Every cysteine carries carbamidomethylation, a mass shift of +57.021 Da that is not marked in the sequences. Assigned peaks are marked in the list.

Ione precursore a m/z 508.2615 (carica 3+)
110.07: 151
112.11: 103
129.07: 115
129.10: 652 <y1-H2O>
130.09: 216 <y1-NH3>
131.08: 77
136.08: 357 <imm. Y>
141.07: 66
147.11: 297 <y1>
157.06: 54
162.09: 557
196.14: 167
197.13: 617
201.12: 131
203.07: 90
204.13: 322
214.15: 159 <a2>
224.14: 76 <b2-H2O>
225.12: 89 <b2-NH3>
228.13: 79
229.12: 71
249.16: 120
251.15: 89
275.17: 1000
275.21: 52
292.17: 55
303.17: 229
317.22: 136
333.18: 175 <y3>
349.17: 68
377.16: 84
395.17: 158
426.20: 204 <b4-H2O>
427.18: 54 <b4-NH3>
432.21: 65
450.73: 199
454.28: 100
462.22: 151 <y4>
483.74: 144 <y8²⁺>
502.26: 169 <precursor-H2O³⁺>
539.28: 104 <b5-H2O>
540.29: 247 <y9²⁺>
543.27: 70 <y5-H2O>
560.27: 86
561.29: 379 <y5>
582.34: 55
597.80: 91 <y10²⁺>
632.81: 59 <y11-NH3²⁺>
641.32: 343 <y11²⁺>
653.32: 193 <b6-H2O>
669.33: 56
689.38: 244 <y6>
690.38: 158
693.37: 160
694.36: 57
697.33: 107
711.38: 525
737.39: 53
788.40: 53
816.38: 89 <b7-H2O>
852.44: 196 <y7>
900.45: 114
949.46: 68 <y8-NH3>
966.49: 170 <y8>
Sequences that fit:
1) QLSDLNYKVEGEK (very strong, 99%)
PTMs: none; Precursor error: -3.2 ppm; Bond coverage: 10 of 12; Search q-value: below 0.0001; Order not shown by the fragments: Q1-L2, G11-E12

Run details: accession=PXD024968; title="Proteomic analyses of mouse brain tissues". Taxon: Mus musculus. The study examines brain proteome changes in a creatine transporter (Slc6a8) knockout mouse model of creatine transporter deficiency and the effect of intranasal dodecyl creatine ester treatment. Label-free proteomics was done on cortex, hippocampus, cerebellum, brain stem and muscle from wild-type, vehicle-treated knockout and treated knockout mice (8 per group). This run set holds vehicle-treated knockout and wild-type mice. The sample was digested using trypsin. Spectra were acquired by HCD fragmentation; the instrument was Q Exactive HF.